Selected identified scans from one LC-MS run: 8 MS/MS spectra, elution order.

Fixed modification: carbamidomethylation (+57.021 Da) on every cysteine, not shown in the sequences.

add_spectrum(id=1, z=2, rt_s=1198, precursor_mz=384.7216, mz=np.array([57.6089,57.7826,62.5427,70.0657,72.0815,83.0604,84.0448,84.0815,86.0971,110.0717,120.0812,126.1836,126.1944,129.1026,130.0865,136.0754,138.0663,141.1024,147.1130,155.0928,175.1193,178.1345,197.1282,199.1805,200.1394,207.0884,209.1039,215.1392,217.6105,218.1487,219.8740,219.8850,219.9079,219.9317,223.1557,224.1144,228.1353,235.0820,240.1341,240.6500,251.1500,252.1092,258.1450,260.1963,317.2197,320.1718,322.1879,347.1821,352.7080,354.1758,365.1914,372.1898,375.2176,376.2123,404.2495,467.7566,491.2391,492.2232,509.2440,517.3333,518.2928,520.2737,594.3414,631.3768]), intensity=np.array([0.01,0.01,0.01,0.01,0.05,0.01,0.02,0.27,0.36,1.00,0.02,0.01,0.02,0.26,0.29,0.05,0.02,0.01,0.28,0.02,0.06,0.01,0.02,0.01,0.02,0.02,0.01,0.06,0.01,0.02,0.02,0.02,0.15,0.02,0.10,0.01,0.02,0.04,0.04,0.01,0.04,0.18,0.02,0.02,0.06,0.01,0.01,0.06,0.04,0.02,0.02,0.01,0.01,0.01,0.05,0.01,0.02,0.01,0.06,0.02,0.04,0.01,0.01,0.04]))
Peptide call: HNLSGLK (prob. 0.99)
Calculated monoisotopic mass: 767.4290 Da
Mass error: -0.4 ppm
Bond coverage: 6 of 6
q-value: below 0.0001
Fragment matches:
m/z 84.0815: immonium K-NH3
m/z 86.0971: immonium L/I
m/z 110.0717: immonium H
m/z 129.1026: y1-H2O
m/z 130.0865: y1-NH3
m/z 147.1130: y1
m/z 200.1394: int NL-CO
m/z 217.6105: b4-H2O++
m/z 224.1144: a2
m/z 228.1353: int NL
m/z 235.0820: b2-NH3
m/z 240.1341: int LSG-H2O
m/z 252.1092: b2
m/z 258.1450: int LSG
m/z 260.1963: y2
m/z 317.2197: y3
m/z 347.1821: b3-H2O
m/z 365.1914: b3
m/z 372.1898: int NLSG
m/z 376.2123: precursor-NH3++
m/z 404.2495: y4
m/z 491.2391: b5-H2O
m/z 492.2232: b5-NH3
m/z 509.2440: b5
m/z 517.3333: y5
m/z 631.3768: y6

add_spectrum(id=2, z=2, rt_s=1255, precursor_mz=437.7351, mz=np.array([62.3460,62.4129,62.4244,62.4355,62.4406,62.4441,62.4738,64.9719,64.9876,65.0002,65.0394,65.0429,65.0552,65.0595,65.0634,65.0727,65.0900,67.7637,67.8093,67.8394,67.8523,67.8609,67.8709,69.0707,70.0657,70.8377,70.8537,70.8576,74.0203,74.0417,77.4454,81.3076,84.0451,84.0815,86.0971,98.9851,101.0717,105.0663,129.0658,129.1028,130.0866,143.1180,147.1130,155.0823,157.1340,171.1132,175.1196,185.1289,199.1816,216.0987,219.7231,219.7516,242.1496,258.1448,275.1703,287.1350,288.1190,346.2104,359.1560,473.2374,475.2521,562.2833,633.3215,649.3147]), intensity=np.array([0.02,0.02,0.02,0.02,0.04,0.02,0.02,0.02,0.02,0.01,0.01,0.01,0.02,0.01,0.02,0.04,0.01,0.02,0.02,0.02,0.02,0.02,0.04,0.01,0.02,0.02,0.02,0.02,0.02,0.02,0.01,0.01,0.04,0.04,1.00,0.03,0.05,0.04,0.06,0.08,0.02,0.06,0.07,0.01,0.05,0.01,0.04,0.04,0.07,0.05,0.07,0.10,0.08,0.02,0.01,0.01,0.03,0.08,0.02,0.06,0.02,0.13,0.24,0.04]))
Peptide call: AGIASEAQK (prob. 0.99)
Calculated monoisotopic mass: 873.4556 Da
Mass error: +0.1 ppm
Bond coverage: 7 of 8
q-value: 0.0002
Fragment matches:
m/z 84.0451: immonium E-H2O
m/z 84.0815: immonium K-NH3
m/z 86.0971: immonium L/I
m/z 101.0717: a2
m/z 129.0658: b2
m/z 129.1028: y1-H2O
m/z 130.0866: y1-NH3
m/z 143.1180: int GI-CO
m/z 147.1130: y1
m/z 157.1340: int IA-CO
m/z 171.1132: int GI
m/z 185.1289: int IA
m/z 242.1496: b3
m/z 258.1448: y2-NH3
m/z 275.1703: y2
m/z 288.1190: int ASE
m/z 346.2104: y3
m/z 359.1560: int ASEA
m/z 475.2521: y4
m/z 562.2833: y5
m/z 633.3215: y6

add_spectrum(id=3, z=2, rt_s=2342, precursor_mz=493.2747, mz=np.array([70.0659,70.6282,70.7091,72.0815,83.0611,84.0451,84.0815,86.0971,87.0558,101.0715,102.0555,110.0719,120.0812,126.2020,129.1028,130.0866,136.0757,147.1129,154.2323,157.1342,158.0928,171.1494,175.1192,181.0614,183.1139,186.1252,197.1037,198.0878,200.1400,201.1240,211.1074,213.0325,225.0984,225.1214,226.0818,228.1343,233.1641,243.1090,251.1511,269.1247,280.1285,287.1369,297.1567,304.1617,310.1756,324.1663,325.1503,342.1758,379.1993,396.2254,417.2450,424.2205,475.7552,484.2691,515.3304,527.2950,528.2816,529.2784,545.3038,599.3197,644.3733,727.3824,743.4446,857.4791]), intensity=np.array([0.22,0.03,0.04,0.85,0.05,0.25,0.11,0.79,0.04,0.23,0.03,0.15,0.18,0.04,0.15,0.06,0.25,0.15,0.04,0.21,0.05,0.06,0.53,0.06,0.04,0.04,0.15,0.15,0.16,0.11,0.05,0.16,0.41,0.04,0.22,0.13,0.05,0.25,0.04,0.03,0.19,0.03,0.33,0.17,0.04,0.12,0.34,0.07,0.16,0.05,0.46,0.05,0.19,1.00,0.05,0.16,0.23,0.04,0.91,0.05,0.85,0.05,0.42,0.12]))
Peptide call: QNVVQLER (prob. 0.99)
Calculated monoisotopic mass: 984.5352 Da
Mass error: -0.4 ppm
Bond coverage: 7 of 7
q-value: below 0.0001
Fragment matches:
m/z 72.0815: immonium V
m/z 84.0451: immonium E-H2O
m/z 86.0971: immonium L/I
m/z 87.0558: immonium N
m/z 101.0715: a1
m/z 102.0555: immonium E
m/z 158.0928: y1-NH3
m/z 175.1192: y1
m/z 200.1400: int VQ-CO
m/z 225.0984: b2-H2O
m/z 226.0818: b2-NH3
m/z 228.1343: int VQ
m/z 243.1090: b2
m/z 287.1369: y2-NH3
m/z 304.1617: y2
m/z 324.1663: b3-H2O
m/z 325.1503: b3-NH3
m/z 342.1758: b3
m/z 417.2450: y3
m/z 424.2205: b4-NH3
m/z 484.2691: precursor-H2O++
m/z 527.2950: y4-H2O
m/z 528.2816: y4-NH3
m/z 545.3038: y4
m/z 644.3733: y5
m/z 743.4446: y6
m/z 857.4791: y7

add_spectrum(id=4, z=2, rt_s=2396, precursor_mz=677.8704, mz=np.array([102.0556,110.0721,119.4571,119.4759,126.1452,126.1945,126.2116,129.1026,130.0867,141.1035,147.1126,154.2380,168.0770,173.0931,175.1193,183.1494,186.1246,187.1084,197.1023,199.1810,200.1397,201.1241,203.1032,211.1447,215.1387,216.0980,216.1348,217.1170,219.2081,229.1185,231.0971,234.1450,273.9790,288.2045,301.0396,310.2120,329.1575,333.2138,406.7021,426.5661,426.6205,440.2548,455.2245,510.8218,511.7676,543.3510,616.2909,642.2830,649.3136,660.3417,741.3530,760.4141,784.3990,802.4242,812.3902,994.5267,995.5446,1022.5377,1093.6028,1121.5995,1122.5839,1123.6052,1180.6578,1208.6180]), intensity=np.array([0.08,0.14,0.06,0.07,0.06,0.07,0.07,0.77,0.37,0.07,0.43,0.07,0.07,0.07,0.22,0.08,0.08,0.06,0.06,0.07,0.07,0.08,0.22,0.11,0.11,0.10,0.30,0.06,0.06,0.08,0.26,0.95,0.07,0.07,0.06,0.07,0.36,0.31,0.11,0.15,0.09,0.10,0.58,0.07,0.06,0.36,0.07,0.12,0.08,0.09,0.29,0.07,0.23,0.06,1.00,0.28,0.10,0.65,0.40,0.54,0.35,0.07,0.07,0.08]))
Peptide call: GRDPSEVAPLVSK (prob. 0.99)
Calculated monoisotopic mass: 1353.7252 Da
Mass error: +0.8 ppm
Bond coverage: 8 of 12
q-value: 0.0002
Fragment matches:
m/z 102.0556: immonium E
m/z 129.1026: y1-H2O
m/z 130.0867: y1-NH3
m/z 147.1126: y1
m/z 183.1494: int PL-CO
m/z 187.1084: int VS
m/z 197.1023: b2-NH3
m/z 201.1241: int EV-CO
m/z 211.1447: int PL
m/z 216.1348: y2-H2O
m/z 217.1170: y2-NH3
m/z 229.1185: int EV
m/z 234.1450: y2
m/z 310.2120: int PLV
m/z 329.1575: b3
m/z 333.2138: y3
m/z 406.7021: b8++
m/z 455.2245: b9++
m/z 511.7676: b10++
m/z 543.3510: y5
m/z 642.2830: b6
m/z 741.3530: b7
m/z 784.3990: a8
m/z 812.3902: b8
m/z 994.5267: a10
m/z 1022.5377: b10
m/z 1093.6028: a11
m/z 1121.5995: b11
m/z 1123.6052: y11-H2O
m/z 1208.6180: b12

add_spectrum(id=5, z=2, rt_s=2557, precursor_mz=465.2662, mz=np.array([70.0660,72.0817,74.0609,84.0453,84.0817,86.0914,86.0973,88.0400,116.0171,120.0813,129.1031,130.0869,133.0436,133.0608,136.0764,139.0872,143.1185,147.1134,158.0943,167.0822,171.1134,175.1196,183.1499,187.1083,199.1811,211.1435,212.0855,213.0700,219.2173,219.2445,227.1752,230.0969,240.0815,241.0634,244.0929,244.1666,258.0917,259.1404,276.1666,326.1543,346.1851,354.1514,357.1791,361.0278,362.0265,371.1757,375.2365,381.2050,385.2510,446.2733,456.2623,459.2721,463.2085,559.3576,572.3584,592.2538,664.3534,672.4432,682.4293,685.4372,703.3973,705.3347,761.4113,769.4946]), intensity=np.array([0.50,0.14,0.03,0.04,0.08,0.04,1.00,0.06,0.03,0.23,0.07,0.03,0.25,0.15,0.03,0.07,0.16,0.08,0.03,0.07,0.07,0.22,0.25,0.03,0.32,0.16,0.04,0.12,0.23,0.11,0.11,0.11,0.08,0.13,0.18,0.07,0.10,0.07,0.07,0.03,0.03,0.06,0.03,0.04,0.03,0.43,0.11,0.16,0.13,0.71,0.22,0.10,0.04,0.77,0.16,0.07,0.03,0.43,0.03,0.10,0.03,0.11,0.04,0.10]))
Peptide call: CPIIAVTR (prob. 0.99)
Calculated monoisotopic mass: 928.5164 Da
Mass error: +1.5 ppm
Bond coverage: 7 of 7
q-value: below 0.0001
Fragment matches:
m/z 70.0660: immonium P
m/z 72.0817: immonium V
m/z 74.0609: immonium T
m/z 86.0973: immonium L/I
m/z 133.0436: a1
m/z 143.1185: int AV-CO
m/z 158.0943: y1-NH3
m/z 171.1134: int AV
m/z 175.1196: y1
m/z 183.1499: int PI-CO
m/z 199.1811: int II-CO
m/z 211.1435: int PI
m/z 227.1752: int II
m/z 230.0969: a2
m/z 240.0815: b2-H2O
m/z 258.0917: b2
m/z 259.1404: y2-NH3
m/z 276.1666: y2
m/z 371.1757: b3
m/z 375.2365: y3
m/z 385.2510: y7++
m/z 446.2733: y4
m/z 456.2623: precursor-H2O++
m/z 559.3576: y5
m/z 672.4432: y6
m/z 769.4946: y7

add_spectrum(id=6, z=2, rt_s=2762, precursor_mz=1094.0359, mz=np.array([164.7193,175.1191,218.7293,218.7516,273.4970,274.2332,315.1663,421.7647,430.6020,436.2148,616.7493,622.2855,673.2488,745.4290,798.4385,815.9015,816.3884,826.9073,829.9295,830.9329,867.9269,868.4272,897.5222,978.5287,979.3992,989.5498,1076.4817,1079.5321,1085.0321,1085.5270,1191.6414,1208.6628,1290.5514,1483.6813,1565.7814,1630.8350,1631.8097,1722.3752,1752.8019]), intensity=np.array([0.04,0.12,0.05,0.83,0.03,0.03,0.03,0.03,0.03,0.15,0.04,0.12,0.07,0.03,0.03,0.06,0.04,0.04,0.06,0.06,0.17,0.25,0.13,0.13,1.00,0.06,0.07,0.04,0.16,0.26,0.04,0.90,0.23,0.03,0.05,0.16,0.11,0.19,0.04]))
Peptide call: INSIELARPVDGNGEGESSSR (prob. 0.90)
Calculated monoisotopic mass: 2186.0564 Da
Mass error: +0.4 ppm
Bond coverage: 7 of 20
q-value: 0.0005
Fragment matches:
m/z 175.1191: y1
m/z 315.1663: b3
m/z 436.2148: y4
m/z 622.2855: y6
m/z 815.9015: y16++
m/z 867.9269: b17-NH3++
m/z 868.4272: b17-NH3++ M+1
m/z 897.5222: b8
m/z 979.3992: y10
m/z 1085.0321: precursor-H2O++
m/z 1085.5270: precursor-NH3++
m/z 1191.6414: b11-NH3
m/z 1208.6628: b11
m/z 1290.5514: y13
m/z 1565.7814: b15

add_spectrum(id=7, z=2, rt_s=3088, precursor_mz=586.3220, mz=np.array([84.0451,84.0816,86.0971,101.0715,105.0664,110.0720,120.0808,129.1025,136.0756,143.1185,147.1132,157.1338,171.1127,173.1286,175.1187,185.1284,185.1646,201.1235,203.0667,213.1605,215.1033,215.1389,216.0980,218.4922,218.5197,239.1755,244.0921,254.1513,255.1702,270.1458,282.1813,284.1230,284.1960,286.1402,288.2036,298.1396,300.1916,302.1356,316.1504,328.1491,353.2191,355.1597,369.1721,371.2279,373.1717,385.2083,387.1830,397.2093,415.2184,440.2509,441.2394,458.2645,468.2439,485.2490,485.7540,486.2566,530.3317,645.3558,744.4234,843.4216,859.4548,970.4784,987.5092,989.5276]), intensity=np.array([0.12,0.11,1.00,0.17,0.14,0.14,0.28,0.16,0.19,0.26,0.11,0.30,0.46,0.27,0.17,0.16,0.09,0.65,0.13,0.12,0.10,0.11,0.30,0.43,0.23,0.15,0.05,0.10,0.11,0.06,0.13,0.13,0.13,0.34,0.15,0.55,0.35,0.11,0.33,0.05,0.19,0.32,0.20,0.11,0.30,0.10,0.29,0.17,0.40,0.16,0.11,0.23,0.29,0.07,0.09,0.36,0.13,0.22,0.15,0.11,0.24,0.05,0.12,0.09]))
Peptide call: LAQDVDLELR (prob. 0.99)
Calculated monoisotopic mass: 1170.6245 Da
Mass error: +4.3 ppm
Bond coverage: 7 of 9
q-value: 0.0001
Fragment matches:
m/z 84.0451: immonium E-H2O
m/z 86.0971: immonium L/I
m/z 101.0715: immonium Q
m/z 157.1338: a2
m/z 175.1187: y1
m/z 185.1284: b2
m/z 288.2036: y2
m/z 485.2490: y8-H2O++
m/z 530.3317: y4
m/z 645.3558: y5
m/z 744.4234: y6
m/z 859.4548: y7
m/z 970.4784: y8-NH3
m/z 987.5092: y8

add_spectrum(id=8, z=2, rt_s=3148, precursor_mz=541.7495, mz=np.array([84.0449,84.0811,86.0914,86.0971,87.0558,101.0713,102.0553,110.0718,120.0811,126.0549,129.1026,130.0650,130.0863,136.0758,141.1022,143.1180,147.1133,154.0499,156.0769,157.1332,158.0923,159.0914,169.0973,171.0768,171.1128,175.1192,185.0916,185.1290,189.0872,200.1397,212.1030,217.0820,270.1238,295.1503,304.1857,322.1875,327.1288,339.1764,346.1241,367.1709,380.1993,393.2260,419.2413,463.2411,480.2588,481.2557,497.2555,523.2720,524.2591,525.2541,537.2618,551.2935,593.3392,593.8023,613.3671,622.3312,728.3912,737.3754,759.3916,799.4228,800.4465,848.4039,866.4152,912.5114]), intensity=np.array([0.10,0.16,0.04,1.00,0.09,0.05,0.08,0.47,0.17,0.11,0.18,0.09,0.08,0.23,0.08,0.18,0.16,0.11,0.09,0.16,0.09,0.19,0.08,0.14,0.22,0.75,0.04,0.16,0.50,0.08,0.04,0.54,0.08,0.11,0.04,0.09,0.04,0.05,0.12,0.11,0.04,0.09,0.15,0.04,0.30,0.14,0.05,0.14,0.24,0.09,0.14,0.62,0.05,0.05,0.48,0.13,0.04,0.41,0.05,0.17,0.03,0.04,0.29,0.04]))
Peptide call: SEEWASAFR (prob. 0.99)
Calculated monoisotopic mass: 1081.4829 Da
Mass error: +1.5 ppm
Bond coverage: 7 of 8
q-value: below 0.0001
Fragment matches:
m/z 84.0449: immonium E-H2O
m/z 102.0553: immonium E
m/z 120.0811: immonium F
m/z 158.0923: y1-NH3
m/z 159.0914: immonium W
m/z 175.1192: y1
m/z 189.0872: a2
m/z 217.0820: b2
m/z 322.1875: y2
m/z 346.1241: b3
m/z 393.2260: y3
m/z 480.2588: y4
m/z 551.2935: y5
m/z 737.3754: y6
m/z 848.4039: y7-H2O
m/z 866.4152: y7

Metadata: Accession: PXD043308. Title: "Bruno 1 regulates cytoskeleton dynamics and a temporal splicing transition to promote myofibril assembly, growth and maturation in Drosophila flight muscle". Material from Drosophila melanogaster was analysed. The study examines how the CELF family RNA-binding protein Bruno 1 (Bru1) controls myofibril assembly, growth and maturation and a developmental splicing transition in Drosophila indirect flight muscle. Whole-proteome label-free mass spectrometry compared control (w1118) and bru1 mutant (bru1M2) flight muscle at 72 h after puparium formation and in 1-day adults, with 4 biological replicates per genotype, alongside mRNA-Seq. Experimental condition: material: flight muscle. The peptides result from digestion with trypsin. Instrument: Q Exactive HF; fragmentation: HCD.